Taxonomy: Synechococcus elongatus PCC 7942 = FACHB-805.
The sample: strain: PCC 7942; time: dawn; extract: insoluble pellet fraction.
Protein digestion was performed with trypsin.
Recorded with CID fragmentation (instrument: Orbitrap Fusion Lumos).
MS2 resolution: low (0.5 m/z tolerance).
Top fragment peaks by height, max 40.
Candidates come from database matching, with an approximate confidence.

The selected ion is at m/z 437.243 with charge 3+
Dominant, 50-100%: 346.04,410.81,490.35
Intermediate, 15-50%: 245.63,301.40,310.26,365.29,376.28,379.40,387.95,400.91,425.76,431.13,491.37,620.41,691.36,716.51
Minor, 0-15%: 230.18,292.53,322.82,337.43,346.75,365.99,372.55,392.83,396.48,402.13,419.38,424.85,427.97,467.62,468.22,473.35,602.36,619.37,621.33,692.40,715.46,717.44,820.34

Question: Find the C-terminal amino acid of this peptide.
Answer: K (lysine).

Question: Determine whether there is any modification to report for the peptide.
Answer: Yes. Modification entry: a TMT 6/10/11-plex tag on the N-terminus and a TMT 6/10/11-plex tag on K7.

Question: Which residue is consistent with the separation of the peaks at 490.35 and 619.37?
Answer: It works out to 129.02, which fits glutamate (E) (residue mass 129.04).

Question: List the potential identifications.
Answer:
1. [+229.1629]-FDQAENK[+229.1629] [99%]

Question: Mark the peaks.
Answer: b(5) 2+ 410.81; y(2) 490.35; y(4) 2+ or b(4) 2+ 346.04; b(4) 691.36; y(5)-H2O 2+ 400.91; b(3) 620.41; y(3) 2+ 310.26; y(1) 376.28; y(2) 2+ 245.63; y(2) isotope 491.37; y(3) 619.37; b(4) isotope 692.40; b(3)-H2O or y(3)-NH3 602.36; b(5) 820.34; b(6) 2+ 468.22; y(2)-NH3 473.35; b(3) isotope 621.33

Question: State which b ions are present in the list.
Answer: b3, b4, b5 and b6.

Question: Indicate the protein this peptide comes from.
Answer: Glutamine synthetase (Synpcc7942_2156, Q31L83), residues 143 to 149; number of other genes with the same peptide: 2.

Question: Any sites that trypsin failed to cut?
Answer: None were missed.

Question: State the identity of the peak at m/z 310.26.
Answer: The signal at m/z 310.26 corresponds to y(3) 2+, namely the last 3 residues (ENK), charge 2+.